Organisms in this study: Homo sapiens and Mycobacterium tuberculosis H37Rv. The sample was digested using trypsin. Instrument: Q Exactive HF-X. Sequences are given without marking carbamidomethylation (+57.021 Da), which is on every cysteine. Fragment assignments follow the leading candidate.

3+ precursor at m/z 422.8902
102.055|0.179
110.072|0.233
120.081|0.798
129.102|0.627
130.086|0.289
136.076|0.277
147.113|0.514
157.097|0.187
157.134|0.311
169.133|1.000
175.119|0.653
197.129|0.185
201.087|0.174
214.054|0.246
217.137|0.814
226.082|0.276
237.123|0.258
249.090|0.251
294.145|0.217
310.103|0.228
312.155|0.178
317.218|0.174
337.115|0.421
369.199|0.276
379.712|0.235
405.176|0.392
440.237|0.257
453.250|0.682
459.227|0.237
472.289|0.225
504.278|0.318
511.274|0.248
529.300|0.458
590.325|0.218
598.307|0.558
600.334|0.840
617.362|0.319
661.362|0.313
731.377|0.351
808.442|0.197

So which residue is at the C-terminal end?
Arginine (R)

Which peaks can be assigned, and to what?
{"y1 +R": 175.119, "y3 +GH": 369.199, "y4 +A": 440.237, "y5 +A": 511.274, "y6 +S": 598.307, "y8 +PL": 808.442, "y9++ +P": 453.250, "b2 +TM[Oxidation]": 249.090, "b4 +IP": 459.227, "immonium H": 110.072}

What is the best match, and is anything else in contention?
{"TM[Oxidation]IPPLSAAGHR": "90%"}